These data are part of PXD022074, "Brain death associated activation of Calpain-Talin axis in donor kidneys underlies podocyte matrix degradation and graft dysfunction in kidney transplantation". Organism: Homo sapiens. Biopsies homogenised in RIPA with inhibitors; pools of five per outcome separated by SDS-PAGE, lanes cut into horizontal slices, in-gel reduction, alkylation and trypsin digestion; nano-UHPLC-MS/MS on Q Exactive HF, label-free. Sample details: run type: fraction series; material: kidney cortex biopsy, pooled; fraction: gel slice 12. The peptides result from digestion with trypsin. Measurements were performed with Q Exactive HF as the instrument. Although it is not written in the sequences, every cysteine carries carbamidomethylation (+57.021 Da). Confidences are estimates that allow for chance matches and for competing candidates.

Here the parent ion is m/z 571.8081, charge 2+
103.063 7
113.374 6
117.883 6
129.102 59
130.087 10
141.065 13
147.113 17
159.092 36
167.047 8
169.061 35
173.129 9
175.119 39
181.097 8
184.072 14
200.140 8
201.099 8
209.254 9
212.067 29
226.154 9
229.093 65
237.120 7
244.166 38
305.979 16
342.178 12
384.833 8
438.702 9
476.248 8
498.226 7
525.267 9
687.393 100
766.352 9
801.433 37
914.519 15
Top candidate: NNLNPTWKR
Conf.: high, 98%
Close rivals: nothing close
PTMs: none; Calculated mass: 1141.5992 Da; Precursor mass error: +2.1 ppm; Share of listed intensity explained: 51%; Bonds covered: 4 of 8; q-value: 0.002; Taxon: Homo sapiens
Peak labels: y5 687.393, b2 229.093, y1 175.119, y6 801.433, imm. W 159.092, b2-NH3 212.067, y7 914.519, b3 342.178, a2 201.099